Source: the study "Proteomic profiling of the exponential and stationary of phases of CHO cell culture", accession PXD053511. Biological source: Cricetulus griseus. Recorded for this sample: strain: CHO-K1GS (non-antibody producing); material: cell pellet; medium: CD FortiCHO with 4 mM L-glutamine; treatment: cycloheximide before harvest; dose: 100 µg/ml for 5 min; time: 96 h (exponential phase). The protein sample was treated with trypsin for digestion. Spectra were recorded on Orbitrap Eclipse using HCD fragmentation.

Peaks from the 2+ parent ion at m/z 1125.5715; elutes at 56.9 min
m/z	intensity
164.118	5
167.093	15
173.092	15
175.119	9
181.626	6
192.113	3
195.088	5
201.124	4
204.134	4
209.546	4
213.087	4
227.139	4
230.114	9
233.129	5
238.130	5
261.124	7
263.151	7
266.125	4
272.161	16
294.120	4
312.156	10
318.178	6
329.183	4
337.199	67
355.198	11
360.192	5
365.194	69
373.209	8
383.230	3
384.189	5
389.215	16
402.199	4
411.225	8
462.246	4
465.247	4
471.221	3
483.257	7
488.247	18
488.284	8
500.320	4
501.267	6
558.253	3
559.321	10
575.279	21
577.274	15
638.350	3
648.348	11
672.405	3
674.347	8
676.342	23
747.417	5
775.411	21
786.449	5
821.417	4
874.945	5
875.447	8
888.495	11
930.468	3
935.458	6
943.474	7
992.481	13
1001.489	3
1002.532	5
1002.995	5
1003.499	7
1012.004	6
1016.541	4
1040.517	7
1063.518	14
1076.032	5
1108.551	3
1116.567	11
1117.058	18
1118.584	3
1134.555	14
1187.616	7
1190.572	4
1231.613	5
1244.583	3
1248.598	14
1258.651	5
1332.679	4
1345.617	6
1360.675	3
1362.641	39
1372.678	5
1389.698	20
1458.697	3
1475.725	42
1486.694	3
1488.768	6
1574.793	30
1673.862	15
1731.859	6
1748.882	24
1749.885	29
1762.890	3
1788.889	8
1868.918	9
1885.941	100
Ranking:
1) VAGHPDVVINNAAGNFVSPSER, high
Modified residues: none; Bonds covered: 20 of 21; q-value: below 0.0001; Measured neutral mass: 2249.128 Da; Order not fixed by the main ion series: S20-E21
Marked peaks: 175.119: y1 +R | 488.247: y4 +PSE | 575.279: y5 +S | 674.347: y6 +V | 821.417: y7 +F | 935.458: y8 +N | 992.481: y9 +G | 1063.518: y10 +A | 1134.555: y11 +A | 1248.598: y12 +N | 1362.641: y13 +N | 1475.725: y14 +I | 1574.793: y15 +V | 1673.862: y16 +V | 1788.889: y17 +D | 1885.941: y18 +P | 943.474: y18^2+ | 1012.004: y19^2+ +H | 1040.517: y20^2+ +G | 1076.032: y21^2+ +A | 365.194: b4 | 462.246: b5 +P | 577.274: b6 +D | 676.342: b7 +V | 775.411: b8 +V | 888.495: b9 +I | 1002.532: b10 +N | 1187.616: b12 +NA | 1258.651: b13 +A | 1762.890: b18 | 930.468: b19^2+ +P | 471.221: y4-NH3 | 558.253: y5-NH3 | 1345.617: y13-NH3 | 1458.697: y14-NH3 | 1868.918: y18-NH3 | 1002.995: y19-H2O^2+ | 1003.499: y19-NH3^2+ | 337.199: a4 | 648.348: a7 | 747.417: a8 | 1117.058: parent-NH3^2+ | 167.093: internal GH-CO | 195.088: internal GH | 213.087: internal PD | 266.125: internal AGH | 312.156: internal PDV | 411.225: internal PDVV | 638.350: internal PDVVIN